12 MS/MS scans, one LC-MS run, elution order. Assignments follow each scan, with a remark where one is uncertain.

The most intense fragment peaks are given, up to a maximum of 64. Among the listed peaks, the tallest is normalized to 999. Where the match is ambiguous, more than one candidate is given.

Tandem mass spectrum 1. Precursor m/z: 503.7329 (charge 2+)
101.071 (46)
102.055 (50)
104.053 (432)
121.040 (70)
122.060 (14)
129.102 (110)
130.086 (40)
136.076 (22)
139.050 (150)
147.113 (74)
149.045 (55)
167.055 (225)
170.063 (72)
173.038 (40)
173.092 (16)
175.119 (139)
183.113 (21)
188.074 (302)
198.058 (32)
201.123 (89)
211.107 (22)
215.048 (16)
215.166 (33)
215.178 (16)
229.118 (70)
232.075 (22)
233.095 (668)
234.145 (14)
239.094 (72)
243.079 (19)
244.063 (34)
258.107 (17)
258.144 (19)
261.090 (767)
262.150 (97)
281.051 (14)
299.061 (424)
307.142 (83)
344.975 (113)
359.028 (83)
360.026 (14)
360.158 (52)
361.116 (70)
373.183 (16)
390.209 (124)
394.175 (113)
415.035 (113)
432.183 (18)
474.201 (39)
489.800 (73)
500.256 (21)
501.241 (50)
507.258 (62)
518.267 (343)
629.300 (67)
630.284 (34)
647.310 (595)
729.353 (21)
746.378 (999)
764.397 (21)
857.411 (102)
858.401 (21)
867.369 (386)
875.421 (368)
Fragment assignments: 746.378 [y6], 261.090 [b2], 233.095 [a2], 647.310 [y5], 104.053 [immonium M], 875.421 [y7], 518.267 [y4], 175.119 [y1], 390.209 [y3], 857.411 [y7-18], 262.150 [y2], 201.123 [int. EV-28], 229.118 [int. EV], 629.300 [y5-18], 360.158 [b3], 501.241 [y4-17], 102.055 [immonium E], 101.071 [immonium Q], 630.284 [y5-17], 211.107 [int. EV-18], 729.353 [y6-17], 858.401 [y7-17], 500.256 [y4-18], 243.079 [b2-18], 258.107 [int. EQ], 373.183 [y3-17]
Peptide candidates:
1. MEVEQQSR, confident
Explained intensity: 63%
Cleavages seen: 7 of 7
Neutral mass: 1005.451 Da

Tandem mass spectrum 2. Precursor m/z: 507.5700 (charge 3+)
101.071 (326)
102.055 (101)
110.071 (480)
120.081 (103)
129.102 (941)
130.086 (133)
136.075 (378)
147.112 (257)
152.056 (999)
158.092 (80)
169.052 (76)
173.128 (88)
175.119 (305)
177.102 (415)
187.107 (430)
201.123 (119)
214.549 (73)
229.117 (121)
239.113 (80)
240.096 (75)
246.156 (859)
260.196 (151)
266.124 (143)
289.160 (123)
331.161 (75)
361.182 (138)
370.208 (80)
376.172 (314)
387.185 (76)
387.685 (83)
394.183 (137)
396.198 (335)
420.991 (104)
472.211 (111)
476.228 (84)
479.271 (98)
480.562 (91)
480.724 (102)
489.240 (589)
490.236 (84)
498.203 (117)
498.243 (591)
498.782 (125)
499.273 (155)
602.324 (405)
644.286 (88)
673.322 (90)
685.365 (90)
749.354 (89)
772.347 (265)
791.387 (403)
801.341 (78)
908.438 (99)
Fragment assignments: 246.156 [y2], 489.240 [y4], 602.324 [y5], 101.071 [immonium Q], 175.119 [y1], 772.347 [b6], 361.182 [y3], 472.211 [y4-17], 102.055 [immonium E], 685.365 [y6-64], 749.354 [y6], 644.286 [b5], 158.092 [y1-17], 387.185 [b3]
Peptide candidates:
1. KEEEQQM[Oxidation]LQDAR, confident
Explained intensity: 29%
Cleavages seen: 8 of 11
Neutral mass: 1519.688 Da

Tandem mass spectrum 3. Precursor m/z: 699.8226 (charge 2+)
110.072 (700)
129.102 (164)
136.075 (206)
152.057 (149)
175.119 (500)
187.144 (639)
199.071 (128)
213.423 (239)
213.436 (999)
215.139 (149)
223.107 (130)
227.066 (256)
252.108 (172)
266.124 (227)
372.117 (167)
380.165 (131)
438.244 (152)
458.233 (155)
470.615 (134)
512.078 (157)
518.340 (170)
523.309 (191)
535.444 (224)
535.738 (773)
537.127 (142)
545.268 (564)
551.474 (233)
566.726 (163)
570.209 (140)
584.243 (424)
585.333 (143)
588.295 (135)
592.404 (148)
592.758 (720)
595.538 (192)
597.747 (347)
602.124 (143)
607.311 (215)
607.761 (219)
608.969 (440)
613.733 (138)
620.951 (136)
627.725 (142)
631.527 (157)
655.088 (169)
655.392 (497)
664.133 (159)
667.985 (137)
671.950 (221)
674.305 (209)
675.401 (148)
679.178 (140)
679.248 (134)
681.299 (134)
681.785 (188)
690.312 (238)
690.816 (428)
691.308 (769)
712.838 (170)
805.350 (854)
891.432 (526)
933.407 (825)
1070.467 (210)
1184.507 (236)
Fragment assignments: 805.350 [y7], 933.407 [y8], 535.738 [y9^2], 691.308 [prec-17^2], 592.758 [y10^2], 110.072 [immonium H], 187.144 [a2], 545.268 [y5], 175.119 [y1], 690.816 [prec-18^2], 584.243 [y10-17^2], 1184.507 [y10], 266.124 [int. HQ], 1070.467 [y9], 674.305 [y6], 252.108 [int. NH], 458.233 [y4], 215.139 [b2], 380.165 [int. NHQ]
Peptide candidates:
1. TINHQMESPGER, confident
Explained intensity: 48%
Cleavages seen: 8 of 11
Neutral mass: 1397.631 Da

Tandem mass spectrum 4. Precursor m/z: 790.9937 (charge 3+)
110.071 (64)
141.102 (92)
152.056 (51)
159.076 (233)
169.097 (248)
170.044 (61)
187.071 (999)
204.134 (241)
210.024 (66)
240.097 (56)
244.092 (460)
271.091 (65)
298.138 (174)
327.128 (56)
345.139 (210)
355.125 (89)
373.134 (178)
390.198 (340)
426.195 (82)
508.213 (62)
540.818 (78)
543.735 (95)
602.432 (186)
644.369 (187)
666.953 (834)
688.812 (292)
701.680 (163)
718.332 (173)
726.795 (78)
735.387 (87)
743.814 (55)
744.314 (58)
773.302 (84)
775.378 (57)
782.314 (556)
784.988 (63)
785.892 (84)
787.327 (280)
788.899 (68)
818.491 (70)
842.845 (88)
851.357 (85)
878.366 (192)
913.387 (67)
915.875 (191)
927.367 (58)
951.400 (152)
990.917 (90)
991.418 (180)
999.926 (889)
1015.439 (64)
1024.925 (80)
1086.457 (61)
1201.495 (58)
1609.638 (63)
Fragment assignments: 187.071 [b2], 999.926 [y20^2], 244.092 [b3], 390.198 [y4], 787.327 [y16^2], 169.097 [int. PA], 204.134 [y2], 159.076 [a2], 345.139 [a4], 878.366 [y9], 915.875 [y18^2], 991.418 [y20-17^2], 373.134 [b4], 298.138 [int. EPA], 718.332 [y8], 951.400 [y19^2], 543.735 [y11^2], 141.102 [int. PA-28], 990.917 [y20-18^2], 355.125 [b4-18], 842.845 [y17-17^2], 851.357 [y17^2], 426.195 [int. PAEQ], 110.071 [immonium H], 784.988 [prec-18^3], 508.213 [y10^2], 1086.457 [y11], 1201.495 [y12], 744.314 [y15^2 isotope], 743.814 [y15^2]
Peptide candidates:
1. GEGEPAEQSGDLDAHC[Carbamidomethyl]GGVDGEGK, confident
Explained intensity: 64%
Cleavages seen: 15 of 23
Neutral mass: 2369.959 Da

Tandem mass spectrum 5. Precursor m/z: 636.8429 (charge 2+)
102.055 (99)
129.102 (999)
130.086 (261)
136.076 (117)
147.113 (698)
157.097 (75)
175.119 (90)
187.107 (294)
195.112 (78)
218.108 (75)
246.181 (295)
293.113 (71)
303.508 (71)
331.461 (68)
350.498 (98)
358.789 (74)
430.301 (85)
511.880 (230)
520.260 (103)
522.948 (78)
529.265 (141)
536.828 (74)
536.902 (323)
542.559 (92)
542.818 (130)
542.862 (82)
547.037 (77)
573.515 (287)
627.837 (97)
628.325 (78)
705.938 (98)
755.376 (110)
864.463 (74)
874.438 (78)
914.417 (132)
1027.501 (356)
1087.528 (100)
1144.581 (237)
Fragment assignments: 129.102 [y1-18], 147.113 [y1], 1027.501 [b9], 246.181 [y2], 130.086 [y1-17], 1144.581 [y10], 914.417 [b8], 102.055 [immonium E], 627.837 [prec-18^2], 430.301 [y4], 628.325 [prec-17^2]
Peptide candidates:
1. KDQDLNEALVK, confident
Explained intensity: 51%
Cleavages seen: 5 of 10
Neutral mass: 1271.671 Da

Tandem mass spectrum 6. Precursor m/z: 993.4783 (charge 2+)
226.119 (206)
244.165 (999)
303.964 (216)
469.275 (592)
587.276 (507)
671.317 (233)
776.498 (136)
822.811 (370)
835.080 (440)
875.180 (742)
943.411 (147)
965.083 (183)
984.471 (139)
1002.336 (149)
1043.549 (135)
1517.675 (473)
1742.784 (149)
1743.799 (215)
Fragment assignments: 244.165 [y2], 469.275 [y4], 587.276 [b5], 1517.675 [b14], 1743.799 [b16 isotope], 226.119 [int. PQ], 1742.784 [b16], 943.411 [b9], 984.471 [prec-18^2], 1043.549 [y9]
Peptide candidates:
1. RSEVDSPGDSLSWTPQPK, tentative
Neutral mass: 1984.942 Da

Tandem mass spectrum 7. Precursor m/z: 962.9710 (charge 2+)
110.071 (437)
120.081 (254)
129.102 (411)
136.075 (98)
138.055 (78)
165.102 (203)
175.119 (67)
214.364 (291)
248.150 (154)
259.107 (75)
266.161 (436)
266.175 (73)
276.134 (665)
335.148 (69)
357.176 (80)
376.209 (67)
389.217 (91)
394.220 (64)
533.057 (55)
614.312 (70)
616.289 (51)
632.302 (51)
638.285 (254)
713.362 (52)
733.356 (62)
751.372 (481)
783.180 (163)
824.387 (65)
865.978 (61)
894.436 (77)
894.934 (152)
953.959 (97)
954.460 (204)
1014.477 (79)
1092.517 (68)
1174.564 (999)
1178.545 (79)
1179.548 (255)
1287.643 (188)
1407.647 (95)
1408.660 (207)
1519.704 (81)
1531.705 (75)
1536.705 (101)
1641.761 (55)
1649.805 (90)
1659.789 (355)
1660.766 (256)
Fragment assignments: 1174.564 [y10], 751.372 [b6], 110.071 [immonium H], 266.161 [b2], 1659.789 [y14], 638.285 [b5], 954.460 [prec-17^2], 1287.643 [y11], 248.150 [b2-18], 894.934 [y15^2 isotope], 953.959 [prec-18^2], 894.436 [y15^2], 1531.705 [y13], 335.148 [y2], 376.209 [b3-18], 175.119 [y1], 394.220 [b3], 733.356 [b6-18], 1641.761 [y14-18], 616.289 [y5-18]
Peptide candidates:
1. HKQEDIPISGWAVEC[Carbamidomethyl]R, fairly confident
Explained intensity: 51%
Cleavages seen: 7 of 15
Neutral mass: 1923.927 Da

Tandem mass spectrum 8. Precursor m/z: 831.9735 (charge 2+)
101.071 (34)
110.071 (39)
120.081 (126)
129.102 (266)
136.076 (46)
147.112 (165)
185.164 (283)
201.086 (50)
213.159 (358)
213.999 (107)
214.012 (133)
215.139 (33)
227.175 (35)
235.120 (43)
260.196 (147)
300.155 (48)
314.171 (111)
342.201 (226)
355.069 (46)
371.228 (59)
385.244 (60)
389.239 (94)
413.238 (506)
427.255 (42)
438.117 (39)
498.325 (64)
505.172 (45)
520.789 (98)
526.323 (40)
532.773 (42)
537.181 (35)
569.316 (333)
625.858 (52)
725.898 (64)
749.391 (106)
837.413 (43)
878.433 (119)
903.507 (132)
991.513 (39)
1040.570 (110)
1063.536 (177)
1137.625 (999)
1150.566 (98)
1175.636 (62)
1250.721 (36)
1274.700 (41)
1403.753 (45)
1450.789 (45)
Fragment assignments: 1137.625 [y10], 413.238 [b4], 213.159 [b2], 569.316 [y10^2], 185.164 [a2], 129.102 [y1-18], 342.201 [b3], 147.112 [y1], 260.196 [y2], 903.507 [y8], 314.171 [int. EAL], 1040.570 [y9], 520.789 [y9^2], 389.239 [y3], 498.325 [a5], 725.898 [y13^2], 1175.636 [b11], 385.244 [a4], 371.228 [y3-18], 625.858 [y11^2], 201.086 [int. EA], 300.155 [int. VEA], 1403.753 [b13], 1450.789 [y13], 235.120 [int. PH], 1274.700 [b12], 526.323 [b5], 110.071 [immonium H]
Peptide candidates:
1. LVEALPHNTSLVELK, confident
Explained intensity: 77%
Cleavages seen: 10 of 14
Neutral mass: 1661.932 Da

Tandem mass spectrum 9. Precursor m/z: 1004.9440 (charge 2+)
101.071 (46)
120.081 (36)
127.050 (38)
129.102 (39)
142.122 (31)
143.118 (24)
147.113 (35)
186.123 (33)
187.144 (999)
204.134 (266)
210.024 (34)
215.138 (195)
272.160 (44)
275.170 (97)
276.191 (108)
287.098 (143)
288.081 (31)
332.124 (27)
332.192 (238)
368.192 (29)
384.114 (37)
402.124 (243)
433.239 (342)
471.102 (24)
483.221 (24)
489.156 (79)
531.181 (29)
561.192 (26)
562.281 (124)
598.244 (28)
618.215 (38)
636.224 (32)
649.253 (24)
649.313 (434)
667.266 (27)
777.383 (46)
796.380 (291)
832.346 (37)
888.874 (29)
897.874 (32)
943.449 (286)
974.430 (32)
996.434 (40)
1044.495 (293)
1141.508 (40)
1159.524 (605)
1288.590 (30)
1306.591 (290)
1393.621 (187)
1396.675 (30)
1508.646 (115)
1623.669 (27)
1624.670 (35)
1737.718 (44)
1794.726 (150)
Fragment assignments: 187.144 [a2], 215.138 [b2], 996.434 [b9], 129.102 [y1-18], 147.113 [y1], 897.874 [y15^2], 888.874 [y15-18^2]
Peptide candidates:
1. LTTVEM[Oxidation]M[Oxidation]ASHMYASYNK, tentative
2. LTTVEM[Oxidation]MASHM[Oxidation]YASYNK, doubtful
Neutral mass: 2007.873 Da

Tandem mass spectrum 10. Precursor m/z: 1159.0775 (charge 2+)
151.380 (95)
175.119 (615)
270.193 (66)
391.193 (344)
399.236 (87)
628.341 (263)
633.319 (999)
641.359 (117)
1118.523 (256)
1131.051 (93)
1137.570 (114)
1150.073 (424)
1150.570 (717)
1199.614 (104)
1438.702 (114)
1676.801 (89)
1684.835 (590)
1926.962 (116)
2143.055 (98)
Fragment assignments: 633.319 [y5], 1150.570 [prec-17^2], 175.119 [y1], 1684.835 [b14], 1150.073 [prec-18^2], 391.193 [y3], 1118.523 [y9], 641.359 [b5], 1926.962 [b16], 1199.614 [b10], 2143.055 [b18], 1676.801 [y14], 399.236 [b3], 270.193 [b2]
Peptide candidates:
1. IRELETQISELQEDLESER, fairly confident
Explained intensity: 87%
Cleavages seen: 7 of 18
Neutral mass: 2316.140 Da

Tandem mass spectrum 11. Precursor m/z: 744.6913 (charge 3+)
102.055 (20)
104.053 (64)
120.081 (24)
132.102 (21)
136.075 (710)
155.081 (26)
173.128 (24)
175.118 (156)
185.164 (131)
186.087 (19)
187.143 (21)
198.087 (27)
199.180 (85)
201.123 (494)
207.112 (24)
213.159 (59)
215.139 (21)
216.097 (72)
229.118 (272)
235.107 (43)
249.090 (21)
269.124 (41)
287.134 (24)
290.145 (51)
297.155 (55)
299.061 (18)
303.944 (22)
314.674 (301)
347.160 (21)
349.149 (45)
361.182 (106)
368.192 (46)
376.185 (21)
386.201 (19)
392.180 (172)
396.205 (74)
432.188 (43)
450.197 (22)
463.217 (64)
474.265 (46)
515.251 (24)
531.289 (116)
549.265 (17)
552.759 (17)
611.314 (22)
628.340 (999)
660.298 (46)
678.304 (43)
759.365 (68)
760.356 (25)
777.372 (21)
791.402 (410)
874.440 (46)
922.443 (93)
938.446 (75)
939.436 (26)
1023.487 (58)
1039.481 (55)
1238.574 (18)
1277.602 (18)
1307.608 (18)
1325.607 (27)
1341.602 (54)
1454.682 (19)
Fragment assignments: 628.340 [y6], 136.075 [immonium Y], 201.123 [a2], 791.402 [y7], 314.674 [y6^2], 229.118 [b2], 392.180 [b3], 175.118 [y1], 185.164 [int. VL-28], 531.289 [y5], 361.182 [y3], 938.446 [y8], 396.205 [y7^2], 216.097 [int. NT], 759.365 [b7-18], 463.217 [b4], 104.053 [immonium M], 213.159 [int. VL], 1039.481 [y9], 1341.602 [y13], 290.145 [y2], 660.298 [b6-18], 874.440 [y8-64], 474.265 [y4], 349.149 [int. YAN], 235.107 [int. YA], 678.304 [b6], 269.124 [int. ANT-18], 198.087 [int. NT-18], 155.081 [int. PG], 760.356 [b7-17], 207.112 [int. YA-28], 287.134 [int. ANT], 611.314 [y6-17], 450.197 [int. YANT], 249.090 [int. TM[Oxidation]], 777.372 [b7], 186.087 [int. AN], 1454.682 [y14], 386.201 [int. ANTV], 1277.602 [y13-64]
Peptide candidates:
1. DLYANTVLSGGTTM[Oxidation]YPGIADR isolated at M+1, fairly confident
Explained intensity: 87%
Cleavages seen: 15 of 20
Neutral mass: 2231.052 Da (M+1 peak)

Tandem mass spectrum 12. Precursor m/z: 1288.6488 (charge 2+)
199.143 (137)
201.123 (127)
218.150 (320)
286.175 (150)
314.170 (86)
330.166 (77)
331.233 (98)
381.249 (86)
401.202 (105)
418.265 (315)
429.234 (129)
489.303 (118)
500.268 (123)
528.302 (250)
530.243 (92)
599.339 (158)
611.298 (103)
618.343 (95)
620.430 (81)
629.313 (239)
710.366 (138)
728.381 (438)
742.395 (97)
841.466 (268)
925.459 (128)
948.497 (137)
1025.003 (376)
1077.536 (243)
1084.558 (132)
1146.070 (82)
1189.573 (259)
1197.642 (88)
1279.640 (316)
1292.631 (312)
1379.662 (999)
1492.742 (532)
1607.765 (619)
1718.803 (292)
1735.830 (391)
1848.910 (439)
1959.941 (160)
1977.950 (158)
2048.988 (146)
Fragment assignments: 1379.662 [y13], 1607.765 [y15], 1492.742 [y14], 1848.910 [y17], 728.381 [b7], 1735.830 [y16], 1025.003 [y19^2], 218.150 [y2], 1279.640 [prec-18^2], 418.265 [y4], 1292.631 [y12], 1718.803 [y16-17], 841.466 [b8], 1189.573 [y22^2], 528.302 [b5], 1077.536 [y10], 1959.941 [y18-18], 1977.950 [y18], 599.339 [b6], 286.175 [b3], 2048.988 [y19], 710.366 [b7-18], 199.143 [b2], 948.497 [y9], 1084.558 [b10], 429.234 [int. VSLE], 201.123 [y2-17], 489.303 [y5], 401.202 [int. SLEA], 331.233 [y3], 618.343 [y6], 1197.642 [b11], 381.249 [b4-18], 314.170 [int. LEA], 1146.070 [y21^2], 330.166 [int. SLE]
Peptide candidates:
1. VVSLEAELQDISSQESKDEASLAK, confident
Explained intensity: 91%
Cleavages seen: 17 of 23
Neutral mass: 2575.283 Da

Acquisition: Taxon: Mus musculus. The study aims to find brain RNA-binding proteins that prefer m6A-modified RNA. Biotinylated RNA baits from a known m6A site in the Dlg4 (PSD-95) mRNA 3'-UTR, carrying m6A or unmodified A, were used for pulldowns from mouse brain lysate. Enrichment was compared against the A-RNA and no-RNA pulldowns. Conditions of this sample: material: brain lysate; extract: RNA pulldown eluate (biotin elution). The proteins were cleaved with trypsin. The mass spectrometer used for acquisition was Q Exactive HF.